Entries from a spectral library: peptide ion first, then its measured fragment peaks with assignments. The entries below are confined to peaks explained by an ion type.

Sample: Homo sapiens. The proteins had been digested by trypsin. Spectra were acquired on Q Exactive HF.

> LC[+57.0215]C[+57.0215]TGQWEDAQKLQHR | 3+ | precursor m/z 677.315
  m/z 101.072 I 11 immonium Q
  m/z 110.071 I 12 immonium H
  m/z 133.043 I 62 immonium C(cam)
  m/z 159.092 I 19 immonium W
  m/z 175.120 I 76 y1
  m/z 234.089 I 13 internal C[+57.0215]T-CO
  m/z 246.128 I 36 a2
  m/z 262.086 I 15 internal C[+57.0215]T
  m/z 274.121 I 70 b2
  m/z 287.135 I 14 internal TGQ
  m/z 312.178 I 45 y2
  m/z 440.238 I 63 y3
  m/z 447.163 I 11 internal C[+57.0215]TGQ
  m/z 498.274 I 15 y8++
  m/z 553.319 I 67 y4
  m/z 562.796 I 18 y9++
  m/z 655.837 I 56 y10++
  m/z 681.415 I 48 y5
  m/z 710.857 I 9 y11-H2O++
  m/z 748.376 I 92 y12++
  m/z 798.897 I 65 y13++
  m/z 809.471 I 42 y6
  m/z 870.409 I 32 y14-NH3++
  m/z 878.910 I 100 y14++
  m/z 880.507 I 47 y7
  m/z 958.925 I 31 y15++
  m/z 995.551 I 58 y8
  m/z 1124.579 I 51 y9
  m/z 1310.647 I 54 y10
Match probability: 0.99

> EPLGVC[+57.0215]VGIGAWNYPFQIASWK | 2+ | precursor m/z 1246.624
  m/z 129.102 I 12 y1-H2O
  m/z 159.091 I 16 immonium W
  m/z 199.107 I 7 a2
  m/z 227.102 I 8 b2
  m/z 317.125 I 18 internal GVC[+57.0215]
  m/z 322.175 I 11 b3-H2O
  m/z 333.192 I 10 y2
  m/z 367.233 I 12 internal PLGV
  m/z 373.185 I 47 internal PFQ
  m/z 379.198 I 81 b4-H2O
  m/z 420.223 I 28 y3
  m/z 478.266 I 85 b5-H2O
  m/z 486.268 I 8 internal PFQI
  m/z 491.260 I 46 y4
  m/z 527.266 I 9 internal PLGVC[+57.0215]
  m/z 557.305 I 9 internal PFQIA
  m/z 604.346 I 14 y5
  m/z 638.297 I 9 b6-H2O
  m/z 656.311 I 9 b6
  m/z 879.469 I 9 y7
  m/z 976.524 I 100 y8
  m/z 1139.573 I 31 y9
  m/z 1253.609 I 12 y10
  m/z 1567.753 I 37 y13
  m/z 1737.859 I 28 y15
Match probability: 0.99

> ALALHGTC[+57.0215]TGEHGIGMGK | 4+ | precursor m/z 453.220
  m/z 102.055 I 8 immonium E
  m/z 110.072 I 100 immonium H
  m/z 129.102 I 70 y1-H2O
  m/z 130.086 I 24 y1-NH3
  m/z 147.113 I 20 y1
  m/z 157.134 I 98 a2
  m/z 159.077 I 5 internal GT
  m/z 185.128 I 25 b2
  m/z 186.124 I 9 y2-H2O
  m/z 195.087 I 9 internal HG
  m/z 204.135 I 32 y2
  m/z 251.151 I 7 internal LH
  m/z 322.187 I 17 internal ALH
  m/z 350.183 I 8 y7++
  m/z 392.198 I 8 y4
  m/z 481.216 I 36 y14+++
  m/z 562.300 I 26 y6
  m/z 573.755 I 8 y11++
  m/z 644.303 I 6 b13-H2O++
  m/z 652.797 I 15 y13++
  m/z 699.361 I 10 y7
  m/z 721.321 I 6 y14++
  m/z 885.440 I 6 y9
Match probability: 0.90

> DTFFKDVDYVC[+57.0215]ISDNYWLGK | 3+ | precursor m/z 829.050
  m/z 120.081 I 60 immonium F
  m/z 129.102 I 34 y1-H2O
  m/z 130.086 I 6 y1-NH3
  m/z 133.043 I 52 immonium C(cam)
  m/z 136.075 I 100 immonium Y
  m/z 147.112 I 15 y1
  m/z 159.091 I 12 immonium W
  m/z 183.112 I 4 internal IS-H2O
  m/z 186.123 I 4 y2-H2O
  m/z 187.107 I 7 y2-NH3
  m/z 189.087 I 4 a2
  m/z 201.123 I 4 internal IS
  m/z 204.134 I 65 y2
  m/z 217.081 I 7 b2
  m/z 246.126 I 44 internal C[+57.0215]I-CO
  m/z 274.122 I 10 internal C[+57.0215]I
  m/z 276.169 I 4 internal FK
  m/z 317.108 I 6 internal SDN
  m/z 317.218 I 45 y3
  m/z 330.126 I 6 internal DVD
  m/z 346.139 I 23 b3-H2O
  m/z 364.148 I 17 b3
  m/z 393.136 I 4 internal DNY
  m/z 458.225 I 7 internal KDVD
  m/z 464.190 I 5 internal NYW
  m/z 480.170 I 19 internal SDNY
  m/z 493.193 I 6 internal DVDY
  m/z 503.299 I 33 y4
  m/z 511.215 I 4 b4
  m/z 666.363 I 11 y5
  m/z 752.360 I 5 b12++
  m/z 754.337 I 13 b6
  m/z 780.394 I 20 y6
  m/z 835.387 I 4 b7-H2O
  m/z 853.401 I 18 b7
  m/z 895.423 I 18 y7
  m/z 968.432 I 58 b8
  m/z 982.460 I 73 y8
  m/z 1095.546 I 24 y9
  m/z 1113.488 I 5 b9-H2O
  m/z 1131.490 I 28 b9
  m/z 1230.555 I 12 b10
  m/z 1255.576 I 22 y10
  m/z 1390.618 I 4 b11
Match probability: 0.99